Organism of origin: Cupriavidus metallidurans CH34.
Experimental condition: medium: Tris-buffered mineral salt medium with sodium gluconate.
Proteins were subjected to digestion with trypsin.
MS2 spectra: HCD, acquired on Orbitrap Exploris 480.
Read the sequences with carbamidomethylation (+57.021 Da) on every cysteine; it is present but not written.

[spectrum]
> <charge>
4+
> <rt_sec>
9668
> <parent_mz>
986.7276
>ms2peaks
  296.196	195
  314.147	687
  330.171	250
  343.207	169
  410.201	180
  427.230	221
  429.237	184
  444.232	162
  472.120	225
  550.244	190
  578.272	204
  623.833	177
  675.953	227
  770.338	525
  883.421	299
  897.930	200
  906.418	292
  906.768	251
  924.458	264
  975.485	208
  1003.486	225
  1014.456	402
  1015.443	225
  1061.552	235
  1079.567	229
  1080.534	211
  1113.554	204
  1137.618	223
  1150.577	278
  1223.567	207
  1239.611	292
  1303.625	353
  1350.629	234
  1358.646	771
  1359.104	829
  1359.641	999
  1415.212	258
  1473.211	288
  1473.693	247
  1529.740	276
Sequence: NAAGIMESLLDLPGFDSVIAHHGVEQEVMLGYSDSNK
Estimated probability: 60%
Competing matches: none of these, probability 40%
Observed mass: 3942.881 Da
Peak labels:
ion	m/z
y25++	1358.646
b4+	314.147
y7+	770.338
y9+	1014.456
y8+	883.421
b15+	1529.740
y3-H2O+	330.171
b5+	427.230
y5+	550.244
internal SLLD	429.237
b5-NH3+	410.201